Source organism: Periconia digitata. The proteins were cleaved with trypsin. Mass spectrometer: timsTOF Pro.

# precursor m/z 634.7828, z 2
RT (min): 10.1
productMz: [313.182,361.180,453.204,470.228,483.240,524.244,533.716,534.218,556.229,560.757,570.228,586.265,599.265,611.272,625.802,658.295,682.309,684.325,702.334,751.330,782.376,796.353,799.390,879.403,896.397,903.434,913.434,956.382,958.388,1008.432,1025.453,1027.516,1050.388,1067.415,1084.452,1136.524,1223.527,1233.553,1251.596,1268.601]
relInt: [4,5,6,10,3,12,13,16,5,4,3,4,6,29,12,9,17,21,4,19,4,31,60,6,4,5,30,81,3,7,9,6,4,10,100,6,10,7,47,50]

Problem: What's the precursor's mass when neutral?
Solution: Subtract 1.00728 from the m/z and multiply the result by 2: 1267.551 Da.

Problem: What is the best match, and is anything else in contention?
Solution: AIQC[+57.0215]NASYEGR
Posterior probability: 0.99

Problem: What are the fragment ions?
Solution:
- 313.18: b_3
- 361.18: y_3
- 524.24: y_4
- 533.72: y_9-H2O^2
- 534.22: y_9-NH3^2
- 570.23: b_5-NH3
- 599.27: y_10^2
- 611.27: y_5
- 658.30: b_6
- 682.31: y_6
- 796.35: y_7
- 956.38: y_8
- 1067.42: y_9-NH3
- 1084.45: y_9

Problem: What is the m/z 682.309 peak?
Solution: The ion y_6 gives the peak at m/z 682.309; it corresponds to the last 6 residues (ASYEGR), charge 1+.

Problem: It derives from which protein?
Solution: Argininosuccinate synthase (PDIGIT_LOCUS4742, A0A9W4U9A5), residues 75 to 85.

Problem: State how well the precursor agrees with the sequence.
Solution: Against the calculated m/z of 634.7880, the error is -8.3 ppm.

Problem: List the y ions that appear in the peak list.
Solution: y3, y4, y5, y6, y7, y8, y9 and y10.